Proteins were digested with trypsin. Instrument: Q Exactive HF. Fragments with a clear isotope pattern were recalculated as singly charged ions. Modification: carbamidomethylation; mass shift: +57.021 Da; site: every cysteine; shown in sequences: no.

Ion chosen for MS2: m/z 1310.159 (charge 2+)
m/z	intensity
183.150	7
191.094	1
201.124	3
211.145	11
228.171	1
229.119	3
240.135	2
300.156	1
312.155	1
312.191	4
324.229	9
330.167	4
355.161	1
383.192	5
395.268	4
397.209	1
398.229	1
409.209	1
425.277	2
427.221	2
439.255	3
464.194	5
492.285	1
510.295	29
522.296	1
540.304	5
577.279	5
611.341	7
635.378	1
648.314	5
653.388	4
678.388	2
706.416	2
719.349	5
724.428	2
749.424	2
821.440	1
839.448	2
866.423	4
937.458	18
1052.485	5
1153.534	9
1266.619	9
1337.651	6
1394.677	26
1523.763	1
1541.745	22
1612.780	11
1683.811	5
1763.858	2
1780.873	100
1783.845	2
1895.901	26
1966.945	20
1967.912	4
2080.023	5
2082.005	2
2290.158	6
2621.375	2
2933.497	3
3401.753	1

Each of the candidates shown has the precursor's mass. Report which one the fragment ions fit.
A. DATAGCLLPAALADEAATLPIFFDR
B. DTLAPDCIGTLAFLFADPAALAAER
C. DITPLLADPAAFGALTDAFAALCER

Option C.

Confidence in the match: 99%
Peak assignments: 464.19 [y3] | 577.28 [y4] | 648.31 [y5] | 719.35 [y6] | 866.42 [y7] | 937.46 [y8] | 1052.49 [y9] | 1153.53 [y10] | 1266.62 [y11] | 1337.65 [y12] | 1394.68 [y13] | 1541.75 [y14] | 1612.78 [y15] | 1683.81 [y16] | 1780.87 [y17] | 1895.90 [y18] | 1966.95 [y19] | 2080.02 [y20] | 2290.16 [y22] | 229.12 [b2] | 330.17 [b3] | 427.22 [b4] | 540.30 [b5] | 653.39 [b6] | 724.43 [b7] | 839.45 [b8] | 1763.86 [y17-NH3] | 312.16 [b3-H2O] | 409.21 [b4-H2O] | 522.30 [b5-H2O] | 635.38 [b6-H2O] | 706.42 [b7-H2O] | 821.44 [b8-H2O] | 201.12 [a2] | 183.15 [internal PL-CO] | 211.15 [internal PL] | 240.14 [internal PAA] | 300.16 [internal LAD] | 312.19 [internal ITP] | 324.23 [internal PLL] | 355.16 [internal ADPA] | 395.27 [internal PLLA] | 397.21 [internal LADP] | 425.28 [internal ITPL] | 510.30 [internal PLLAD]